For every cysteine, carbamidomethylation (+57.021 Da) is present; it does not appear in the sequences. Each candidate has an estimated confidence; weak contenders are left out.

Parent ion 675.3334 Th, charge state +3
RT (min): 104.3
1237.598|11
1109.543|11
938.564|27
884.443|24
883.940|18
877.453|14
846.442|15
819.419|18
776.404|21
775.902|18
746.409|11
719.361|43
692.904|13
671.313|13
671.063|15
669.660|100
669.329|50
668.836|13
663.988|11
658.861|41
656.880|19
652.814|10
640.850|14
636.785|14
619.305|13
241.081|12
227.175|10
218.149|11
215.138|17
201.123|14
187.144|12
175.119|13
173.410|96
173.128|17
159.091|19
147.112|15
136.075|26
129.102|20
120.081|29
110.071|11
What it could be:
1) QEESITVQTMMNTLRDK (0.99)
Modified residues: none
Chemical formula: C82H142N24O31S2
Mass error: +3.4 ppm
Intensity explained: 47%
Bond coverage: 10 of 16
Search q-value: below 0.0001
Measured neutral mass: 2022.978 Da
Order not fixed by the main ion series: Q1-E2, T9-M10, N12-D16
Ion assignments: 147.112: y1, 746.409: y6, 877.453: y7, 1109.543: y9, 1237.598: y10, 619.305: y10++, 668.836: y11++, 719.361: y12++, 775.902: y13++, 819.419: y14++, 883.940: y15++, 129.102: y1-H2O, 241.081: b2-NH3, 669.329: prec-H2O+++, 669.660: prec-NH3+++, 776.404: y13++ M+1, 884.443: y15++ M+1

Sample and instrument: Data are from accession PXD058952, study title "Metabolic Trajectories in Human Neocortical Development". Organism(s): Homo sapiens. Digestion protease: trypsin. The peptide ions were fragmented by HCD; the mass spectrometer was Orbitrap Fusion.